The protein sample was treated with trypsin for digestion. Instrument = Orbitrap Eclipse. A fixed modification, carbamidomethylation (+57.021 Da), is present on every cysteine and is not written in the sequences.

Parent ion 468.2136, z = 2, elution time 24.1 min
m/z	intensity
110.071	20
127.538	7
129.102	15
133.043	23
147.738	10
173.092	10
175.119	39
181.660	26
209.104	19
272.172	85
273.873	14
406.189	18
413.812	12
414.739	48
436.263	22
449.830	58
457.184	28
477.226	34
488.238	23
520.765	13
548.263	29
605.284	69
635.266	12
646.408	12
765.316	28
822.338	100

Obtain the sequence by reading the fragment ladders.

Given a precursor m/z of 468.2136 and a charge of 2+, the neutral mass equals 934.413 Da.

Reading the y ions from the C-terminus, with water plus a proton (19.018) as the start:
y1 175.119: +156.101 = R
y3 406.189: +231.070 = possibly A + C(+57.02)
y4 477.226: +71.037 = A
y5 548.263: +71.037 = A
y6 605.284: +57.021 = G
y7 765.316: +160.032 = C(+57.02)
y8 822.338: +57.022 = G
From the last y ion to the intact peptide (MH+): 113.08 = L/I

Reading, N- to C-terminus: LGCGAA[231.070]R (unresolved stretches are given as masses). L is written for L/I.

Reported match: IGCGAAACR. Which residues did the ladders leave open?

Gap 231.070 -> AC[Carbamidomethyl] (231.068)
Calculated mass 934.411 Da; observed 934.413 Da.

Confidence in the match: secure
Annotated peaks: y8 at 822.338 | y6 at 605.284 | y1 at 175.119 | y4 at 477.226 | y5 at 548.263 | y7 at 765.316 | imm. C(cam) at 133.043 | y3 at 406.189